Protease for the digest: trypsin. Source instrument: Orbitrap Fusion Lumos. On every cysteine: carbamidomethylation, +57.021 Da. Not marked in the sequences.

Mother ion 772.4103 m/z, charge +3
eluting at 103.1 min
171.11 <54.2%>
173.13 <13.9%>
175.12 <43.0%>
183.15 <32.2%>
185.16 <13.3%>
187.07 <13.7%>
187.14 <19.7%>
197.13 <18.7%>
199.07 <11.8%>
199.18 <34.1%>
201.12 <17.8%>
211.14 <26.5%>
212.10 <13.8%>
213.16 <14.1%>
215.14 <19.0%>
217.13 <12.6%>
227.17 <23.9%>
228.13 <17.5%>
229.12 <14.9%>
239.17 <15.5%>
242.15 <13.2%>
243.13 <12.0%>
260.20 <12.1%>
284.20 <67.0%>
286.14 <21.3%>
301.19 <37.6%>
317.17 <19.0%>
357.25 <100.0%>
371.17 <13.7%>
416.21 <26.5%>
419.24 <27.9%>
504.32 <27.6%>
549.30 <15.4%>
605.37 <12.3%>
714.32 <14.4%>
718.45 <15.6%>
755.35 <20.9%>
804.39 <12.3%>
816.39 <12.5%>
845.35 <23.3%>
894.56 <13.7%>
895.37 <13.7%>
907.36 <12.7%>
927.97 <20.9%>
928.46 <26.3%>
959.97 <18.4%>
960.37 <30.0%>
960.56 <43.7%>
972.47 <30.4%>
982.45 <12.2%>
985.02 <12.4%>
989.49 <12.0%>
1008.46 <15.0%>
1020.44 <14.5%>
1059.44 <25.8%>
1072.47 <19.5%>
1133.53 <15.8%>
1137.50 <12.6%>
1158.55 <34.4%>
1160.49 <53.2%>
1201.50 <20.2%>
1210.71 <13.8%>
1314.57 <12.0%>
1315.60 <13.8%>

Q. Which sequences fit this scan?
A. GILLGM(+15.99)QTCDHILEITFPIK
Probability correct: 99%
Alternatives: n/a

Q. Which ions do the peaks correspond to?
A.
- y3, 357.25
- b3, 284.20
- b2, 171.11
- b9-H2O, 972.47
- y4, 504.32
- y16-CH4SO++, 927.97
- y16++, 959.97
- y6, 718.45
- y10, 1210.71
- y5, 605.37
- y2, 260.20

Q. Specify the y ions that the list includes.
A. y2, y3, y4, y5, y6, y10 and y16.

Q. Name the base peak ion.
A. The identity of the m/z 357.25 peak is y3: the last 3 residues (PIK), charge 1+.

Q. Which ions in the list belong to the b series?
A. b2 and b3.

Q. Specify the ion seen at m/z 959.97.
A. m/z 959.97 corresponds to y16++, i.e. the last 16 residues (GMQTCDHILEITFPIK), charge 2+.